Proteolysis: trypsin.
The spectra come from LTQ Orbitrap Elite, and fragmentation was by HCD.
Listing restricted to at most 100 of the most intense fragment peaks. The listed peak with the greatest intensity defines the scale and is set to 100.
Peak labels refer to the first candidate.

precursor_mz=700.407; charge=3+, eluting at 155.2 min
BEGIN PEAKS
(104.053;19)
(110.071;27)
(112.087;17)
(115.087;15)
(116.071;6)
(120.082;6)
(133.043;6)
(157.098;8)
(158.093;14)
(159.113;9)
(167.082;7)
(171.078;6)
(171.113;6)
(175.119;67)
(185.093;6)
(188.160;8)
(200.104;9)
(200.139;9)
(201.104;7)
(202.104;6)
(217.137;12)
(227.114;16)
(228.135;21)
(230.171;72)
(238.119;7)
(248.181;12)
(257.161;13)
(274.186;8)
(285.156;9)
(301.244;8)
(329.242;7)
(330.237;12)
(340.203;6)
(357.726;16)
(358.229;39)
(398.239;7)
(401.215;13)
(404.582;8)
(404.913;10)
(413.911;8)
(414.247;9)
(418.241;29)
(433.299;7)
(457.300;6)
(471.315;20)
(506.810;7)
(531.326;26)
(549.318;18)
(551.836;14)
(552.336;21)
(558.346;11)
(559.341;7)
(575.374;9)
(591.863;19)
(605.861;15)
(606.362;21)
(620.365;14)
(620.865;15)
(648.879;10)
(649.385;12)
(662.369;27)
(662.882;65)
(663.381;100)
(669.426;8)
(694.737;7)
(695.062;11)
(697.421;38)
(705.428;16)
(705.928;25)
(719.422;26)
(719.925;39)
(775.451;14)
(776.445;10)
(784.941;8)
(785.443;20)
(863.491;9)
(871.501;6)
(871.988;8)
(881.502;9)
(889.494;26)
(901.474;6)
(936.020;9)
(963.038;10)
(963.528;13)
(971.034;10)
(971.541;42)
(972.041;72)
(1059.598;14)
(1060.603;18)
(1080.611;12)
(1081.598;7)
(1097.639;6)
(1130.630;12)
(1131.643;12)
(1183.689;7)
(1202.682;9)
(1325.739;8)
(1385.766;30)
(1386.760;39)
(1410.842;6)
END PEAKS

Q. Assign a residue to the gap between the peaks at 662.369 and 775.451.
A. Gap: 113.082 | Match: leucine or isoleucine (L/I) | Residue mass: 113.084

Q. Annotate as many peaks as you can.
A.
m/z 663.381: b11^2 13C
m/z 230.171: cleaved tag
m/z 175.119: y1
m/z 662.882: b11^2
m/z 719.925: b12^2 13C
m/z 1386.760: y14 13C
m/z 358.229: b1
m/z 697.421: b4-17
m/z 1385.766: y14
m/z 418.241: y4
m/z 662.369: y6
m/z 719.422: b12^2
m/z 889.494: y8
m/z 531.326: y5
m/z 606.362: b10^2 13C
m/z 471.315: b2
m/z 104.053: imm M
m/z 549.318: b9^2
m/z 1060.603: y10 13C
m/z 112.087: imm R-17
m/z 357.726: b4^2
m/z 605.861: b10^2
m/z 1059.598: y10
m/z 775.451: y7
m/z 158.093: y1-17
m/z 257.161: y2-17
m/z 401.215: y4-17
m/z 1131.643: y11 13C
m/z 1130.630: y11
m/z 1080.611: b9-17
m/z 330.237: a1
m/z 558.346: b3
m/z 776.445: b13-17^2
m/z 963.038: b17^2
m/z 285.156: int GIN
m/z 881.502: b6-17
m/z 200.104: int AAG
m/z 274.186: y2
m/z 784.941: b13^2
m/z 398.239: int GINL
m/z 694.737: precursor-17^3
m/z 1097.639: b9
m/z 871.501: y17^2

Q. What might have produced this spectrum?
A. [+229.1629]-QISRPSAAGINLMIGSVR (near certain, 99%)

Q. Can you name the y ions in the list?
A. y1, y2, y4, y5, y6, y7, y8, y10, y11, y14 and y17.

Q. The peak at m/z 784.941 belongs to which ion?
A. Identity of m/z 784.941: b13^2 - the first 13 residues (QISRPSAAGINLM), charge 2+.

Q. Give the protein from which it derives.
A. ATP-dependent RNA helicase A (Dhx9, O70133), residues 1138 to 1155.